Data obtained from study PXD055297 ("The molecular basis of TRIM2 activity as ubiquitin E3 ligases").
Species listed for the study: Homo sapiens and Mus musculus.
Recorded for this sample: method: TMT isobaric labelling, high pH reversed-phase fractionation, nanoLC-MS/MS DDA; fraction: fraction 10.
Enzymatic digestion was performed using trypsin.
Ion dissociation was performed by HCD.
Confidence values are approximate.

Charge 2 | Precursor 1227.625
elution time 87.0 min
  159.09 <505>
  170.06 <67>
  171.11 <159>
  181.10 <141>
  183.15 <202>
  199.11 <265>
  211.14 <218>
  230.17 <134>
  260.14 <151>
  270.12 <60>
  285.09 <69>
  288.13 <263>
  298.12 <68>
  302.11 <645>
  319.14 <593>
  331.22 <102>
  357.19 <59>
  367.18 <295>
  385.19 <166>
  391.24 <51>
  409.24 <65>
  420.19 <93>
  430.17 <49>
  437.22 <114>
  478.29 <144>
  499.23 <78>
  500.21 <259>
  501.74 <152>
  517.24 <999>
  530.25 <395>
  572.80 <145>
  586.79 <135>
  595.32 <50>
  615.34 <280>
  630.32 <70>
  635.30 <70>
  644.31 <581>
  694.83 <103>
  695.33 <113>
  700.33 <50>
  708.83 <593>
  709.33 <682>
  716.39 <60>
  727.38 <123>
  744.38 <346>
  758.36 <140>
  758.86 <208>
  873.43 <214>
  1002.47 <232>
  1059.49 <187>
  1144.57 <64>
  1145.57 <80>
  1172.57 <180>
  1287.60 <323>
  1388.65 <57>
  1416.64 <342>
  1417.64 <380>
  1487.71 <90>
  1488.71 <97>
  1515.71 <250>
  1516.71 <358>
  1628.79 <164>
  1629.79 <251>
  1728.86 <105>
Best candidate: (+229.16)-TFHEEEGIDEVIVPLPTWN (almost certain, 99%)
Chemical formula: C110[13C]4H169N24[15N]O35
Calculated monoisotopic mass: 2453.2317 Da
Bond coverage: 17 of 18
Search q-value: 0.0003
Neutral mass: 2453.235 Da
Cleavage: one end was not made by the enzyme
Fragment annotation:
  159.09 <505> [Imm-W]
  170.06 <67> [none]
  171.11 <159> [int(GI)]
  181.10 <141> [int(PT-H2O)]
  183.15 <202> [int(PL-CO)]
  199.11 <265> [int(PT)]
  211.14 <218> [int(PL)]
  230.17 <134> [cleaved tag]
  260.14 <151> [int(TW-CO)]
  270.12 <60> [int(TW-H2O)]
  285.09 <69> [none]
  288.13 <263> [int(TW)]
  298.12 <68> [none]
  302.11 <645> [y2-NH3]
  319.14 <593> [y2]
  331.22 <102> [b1]
  357.19 <59> [none]
  367.18 <295> [int(PTW-H2O)]
  385.19 <166> [int(PTW)]
  391.24 <51> [none]
  409.24 <65> [int(PLPT)]
  420.19 <93> [y3]
  430.17 <49> [none]
  437.22 <114> [none]
  478.29 <144> [b2]
  499.23 <78> [y4-H2O]
  500.21 <259> [y4-NH3]
  501.74 <152> [none]
  517.24 <999> [y4]
  530.25 <395> [none]
  572.80 <145> [none]
  586.79 <135> [none]
  595.32 <50> [int(PLPTW)]
  615.34 <280> [b3]
  630.32 <70> [y5]
  635.30 <70> [b9-H2O++]
  644.31 <581> [b9++]
  694.83 <103> [none]
  695.33 <113> [none]
  700.33 <50> [none]
  708.83 <593> [b10++]
  709.33 <682> [b10++ iso1]
  716.39 <60> [a4]
  727.38 <123> [y6]
  744.38 <346> [b4]
  758.36 <140> [b11++]
  758.86 <208> [b11++ iso1]
  873.43 <214> [b5]
  1002.47 <232> [b6]
  1059.49 <187> [b7]
  1144.57 <64> [none]
  1145.57 <80> [none]
  1172.57 <180> [b8]
  1287.60 <323> [b9]
  1388.65 <57> [a10]
  1416.64 <342> [b10]
  1417.64 <380> [b10 iso1]
  1487.71 <90> [a11]
  1488.71 <97> [a11 iso1]
  1515.71 <250> [b11]
  1516.71 <358> [b11 iso1]
  1628.79 <164> [b12]
  1629.79 <251> [b12 iso1]
  1728.86 <105> [none]